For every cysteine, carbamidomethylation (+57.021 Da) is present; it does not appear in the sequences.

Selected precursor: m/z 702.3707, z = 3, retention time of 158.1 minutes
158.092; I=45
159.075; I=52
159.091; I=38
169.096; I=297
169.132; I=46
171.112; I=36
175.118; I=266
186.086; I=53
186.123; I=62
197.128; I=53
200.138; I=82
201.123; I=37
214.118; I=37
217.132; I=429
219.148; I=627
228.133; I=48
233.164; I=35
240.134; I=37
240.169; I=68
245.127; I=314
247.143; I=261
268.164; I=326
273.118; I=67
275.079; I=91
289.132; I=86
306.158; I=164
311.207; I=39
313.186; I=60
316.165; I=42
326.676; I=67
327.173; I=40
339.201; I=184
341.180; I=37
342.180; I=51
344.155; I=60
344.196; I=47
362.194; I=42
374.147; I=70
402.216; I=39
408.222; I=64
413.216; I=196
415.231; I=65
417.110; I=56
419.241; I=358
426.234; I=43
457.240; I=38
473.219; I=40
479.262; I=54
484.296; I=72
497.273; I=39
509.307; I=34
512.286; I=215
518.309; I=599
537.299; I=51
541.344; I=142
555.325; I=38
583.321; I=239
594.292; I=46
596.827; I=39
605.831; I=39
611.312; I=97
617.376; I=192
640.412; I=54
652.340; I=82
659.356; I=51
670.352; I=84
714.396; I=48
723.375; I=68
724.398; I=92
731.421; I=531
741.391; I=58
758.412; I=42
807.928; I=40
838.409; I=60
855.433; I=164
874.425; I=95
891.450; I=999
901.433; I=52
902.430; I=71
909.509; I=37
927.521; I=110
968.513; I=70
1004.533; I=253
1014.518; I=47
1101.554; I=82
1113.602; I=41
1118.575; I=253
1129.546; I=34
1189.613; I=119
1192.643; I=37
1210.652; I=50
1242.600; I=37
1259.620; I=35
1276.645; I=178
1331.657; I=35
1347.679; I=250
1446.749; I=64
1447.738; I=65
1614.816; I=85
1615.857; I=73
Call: FVPFPAVASANICNVVLMR [0.99]
Modified residues: only the fixed ones; Mass error: -2.8 ppm; Bond coverage: 16 of 18; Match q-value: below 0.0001
Peak identities: y7 at 891.450, a2 at 219.148, y4 at 518.309, y6 at 731.421, PF-CO internal at 217.132, y3 at 419.241, PAV internal at 268.164, PF internal at 245.127, PA internal at 169.096, y1 at 175.118, b2 at 247.143, y8 at 1004.533, y9 at 1118.575, y12 at 1347.679, PFPAVA internal at 583.321, PFPAV internal at 512.286, PFPA internal at 413.216, y5 at 617.376, PAVA internal at 339.201, y11 at 1276.645, y2 at 306.158, y10 at 1189.613, y7-NH3 at 874.425, CN internal at 275.079, y2-NH3 at 289.132, NI-CO internal at 200.138, CNV internal at 374.147, SAN internal at 273.118, FPAV internal at 415.231, y13 at 1446.749, NV-CO internal at 186.123, ASAN internal at 344.155, NVV internal at 313.186, VP internal at 197.128, AN internal at 186.086, AS internal at 159.075, PFP internal at 342.180, b6 at 659.356, NI internal at 228.133, y6-NH3 at 714.396, b3 at 344.196, VP-CO internal at 169.132, y1-NH3 at 158.092, PAVAS internal at 426.234, FPA internal at 316.165, y15^2 at 807.928, PAVASA internal at 497.273, y3-NH3 at 402.216, NV internal at 214.118, AV internal at 171.112, y11-NH3 at 1259.620

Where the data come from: The origin of the sample is Mus musculus. Conditions of this sample: genotype: wild type. The enzyme used for digestion was trypsin. Fragmentation was carried out by HCD, with Q Exactive Plus as the instrument.